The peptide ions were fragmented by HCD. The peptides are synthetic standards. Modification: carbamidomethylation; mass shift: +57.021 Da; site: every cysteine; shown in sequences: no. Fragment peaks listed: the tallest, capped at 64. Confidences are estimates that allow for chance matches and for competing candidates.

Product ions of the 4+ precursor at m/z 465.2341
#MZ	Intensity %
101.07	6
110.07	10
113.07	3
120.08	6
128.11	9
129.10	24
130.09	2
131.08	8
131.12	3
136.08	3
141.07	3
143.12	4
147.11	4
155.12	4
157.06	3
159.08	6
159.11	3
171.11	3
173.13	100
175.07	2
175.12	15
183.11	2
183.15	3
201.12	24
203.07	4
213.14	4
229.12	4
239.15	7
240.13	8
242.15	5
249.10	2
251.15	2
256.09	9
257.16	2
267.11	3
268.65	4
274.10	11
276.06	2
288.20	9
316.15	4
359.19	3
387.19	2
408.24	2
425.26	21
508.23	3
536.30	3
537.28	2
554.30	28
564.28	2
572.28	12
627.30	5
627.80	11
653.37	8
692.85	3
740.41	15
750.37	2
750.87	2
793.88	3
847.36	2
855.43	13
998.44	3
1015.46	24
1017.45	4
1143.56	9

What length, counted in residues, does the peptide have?
It has 16 residues.

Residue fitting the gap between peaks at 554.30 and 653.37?
It works out to 99.07, which fits valine (V) (residue mass 99.07).

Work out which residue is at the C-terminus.
Arginine, i.e. R.

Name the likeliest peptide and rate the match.
TVASDLQKCDSVEHLR
Probability correct: 0.99

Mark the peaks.
ion	m/z
a2	173.13
y4	554.30
b2	201.12
y8	1015.46
y3	425.26
y1	175.12
y6	740.41
y7	855.43
y9++	572.28
y10-NH3++	627.80
int ASD	274.10
imm. H	110.07
y2	288.20
int ASD-H2O	256.09
y9	1143.56
y5	653.37
int AS-CO	131.08
imm. Q	101.07
int AS	159.08
y10-H2O++	627.30
int LQ	242.15
int SDL	316.15
int VA-CO	143.12
int SD	203.07
y4-H2O++	268.65
y3++	213.14
int DL	229.12
y4-H2O	536.30
y8++	508.23
y13++	793.88
int EH	267.11
y8-NH3	998.44
int VA	171.11
int AS-H2O	141.07
b4	359.19
y11++	692.85
y3-NH3	408.24
y12++ isotope	750.87
y12++	750.37
int SD-CO	175.07
int HL	251.15
int QK	257.16
y4-NH3	537.28
int EH-H2O	249.10
int CD	276.06
b2-H2O	183.11
int ASDL	387.19

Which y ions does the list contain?
y1, y2, y3, y4, y5, y6, y7, y8, y9, y11, y12 and y13.

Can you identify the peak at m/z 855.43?
Assignment for m/z 855.43: y7, i.e. the last 7 residues (DSVEHLR), charge 1+.

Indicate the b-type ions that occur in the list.
b2 and b4.

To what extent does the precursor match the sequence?
The computed m/z is 465.2335; the error is therefore +1.2 ppm.